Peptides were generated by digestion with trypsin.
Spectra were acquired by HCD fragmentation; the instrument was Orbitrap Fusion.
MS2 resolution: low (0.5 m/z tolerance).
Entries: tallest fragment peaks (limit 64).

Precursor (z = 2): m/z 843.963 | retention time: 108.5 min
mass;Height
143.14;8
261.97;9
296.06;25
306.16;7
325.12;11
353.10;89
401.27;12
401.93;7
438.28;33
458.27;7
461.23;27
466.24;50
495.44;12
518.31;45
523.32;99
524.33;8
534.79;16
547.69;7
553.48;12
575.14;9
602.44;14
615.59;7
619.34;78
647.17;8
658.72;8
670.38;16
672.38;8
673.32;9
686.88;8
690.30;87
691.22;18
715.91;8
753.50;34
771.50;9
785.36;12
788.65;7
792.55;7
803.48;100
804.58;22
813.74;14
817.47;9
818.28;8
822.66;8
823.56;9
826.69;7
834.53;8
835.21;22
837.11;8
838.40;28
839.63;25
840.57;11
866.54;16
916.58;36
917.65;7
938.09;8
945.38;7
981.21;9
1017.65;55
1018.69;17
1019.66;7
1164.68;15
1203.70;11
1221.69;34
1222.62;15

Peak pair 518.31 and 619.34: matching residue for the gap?
With a residue mass of 101.05, threonine (T) matches the gap of 101.03.

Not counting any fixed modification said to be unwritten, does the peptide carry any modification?
Yes, the peptide has cyclisation to pyroglutamate on the N-terminus.

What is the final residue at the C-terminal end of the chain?
Residue: arginine (R).

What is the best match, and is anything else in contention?
[-17.0265]-QLAGLGFTILATGGTQR [99%]

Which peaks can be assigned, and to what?
  461.23 y4
  518.31 y5
  619.34 y6
  690.30 y7
  803.48 y8
  916.58 y9
  1017.65 y10
  1164.68 y11
  1221.69 y12
  788.65 y16^2
  296.06 b3
  353.10 b4
  466.24 b5
  523.32 b6
  670.38 b7
  771.50 b8
  672.38 y7-18
  673.32 y7-17
  785.36 y8-18
  1203.70 y12-18
  753.50 b8-18
  866.54 b9-18
  325.12 a4
  438.28 a5
  835.21 prec-18^2
  524.33 b6+i
  691.22 y7+i
  804.58 y8+i
  917.65 y9+i
  1018.69 y10+i
  1222.62 y12+i

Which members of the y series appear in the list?
y4, y5, y6, y7, y8, y9, y10, y11, y12 and y16.

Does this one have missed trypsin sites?
It has none.